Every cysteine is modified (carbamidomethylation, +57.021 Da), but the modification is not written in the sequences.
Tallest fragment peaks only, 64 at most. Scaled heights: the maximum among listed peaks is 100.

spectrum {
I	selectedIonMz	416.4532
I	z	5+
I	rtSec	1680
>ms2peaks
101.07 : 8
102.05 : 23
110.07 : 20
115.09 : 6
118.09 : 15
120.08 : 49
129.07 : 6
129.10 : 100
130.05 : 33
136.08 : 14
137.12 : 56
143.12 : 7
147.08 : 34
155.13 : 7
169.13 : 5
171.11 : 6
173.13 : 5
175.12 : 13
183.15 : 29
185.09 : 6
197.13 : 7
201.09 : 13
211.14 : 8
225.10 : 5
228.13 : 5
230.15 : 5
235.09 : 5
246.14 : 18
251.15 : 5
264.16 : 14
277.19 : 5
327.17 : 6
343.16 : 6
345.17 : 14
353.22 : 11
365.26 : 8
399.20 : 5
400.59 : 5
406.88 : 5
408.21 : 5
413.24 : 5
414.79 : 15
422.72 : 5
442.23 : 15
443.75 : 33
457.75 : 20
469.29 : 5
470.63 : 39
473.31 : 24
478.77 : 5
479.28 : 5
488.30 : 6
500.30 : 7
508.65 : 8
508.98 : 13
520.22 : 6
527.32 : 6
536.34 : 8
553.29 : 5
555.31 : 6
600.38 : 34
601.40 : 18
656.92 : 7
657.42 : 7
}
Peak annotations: y1 at 175.12, y4 at 473.31, y5 at 601.40, y6(2+) at 365.26, y7(2+) at 414.79, y9(2+) at 536.34, y10(2+) at 600.38, y10(3+) at 400.59, y11(2+) at 656.92, y12(3+) at 470.63, y13(3+) at 508.65, b2 at 230.15, b3 at 345.17, b4 at 442.23, b5 at 555.31, y9-H2O(2+) at 527.32, b3-H2O at 327.17, internal QDV at 343.16, Imm-Q at 101.07, y13(3+)+i at 508.98, y11(2+)+i at 657.42
Possible peptides:
* TKDPLNPIKQDVKKGKLR, probability 0.99
PTMs: none
Formula: C92H164N28O26
Calculated monoisotopic mass: 2077.2372 Da
Error: -3.6 ppm
From protein: Inorganic pyrophosphatase (PPA1, Q15181)
Taxon: Homo sapiens
Order not fixed by the main ion series: T1-K2, Q10-D11, G15-L17

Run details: The sample was prepared from Homo sapiens. Fragmentation used: HCD.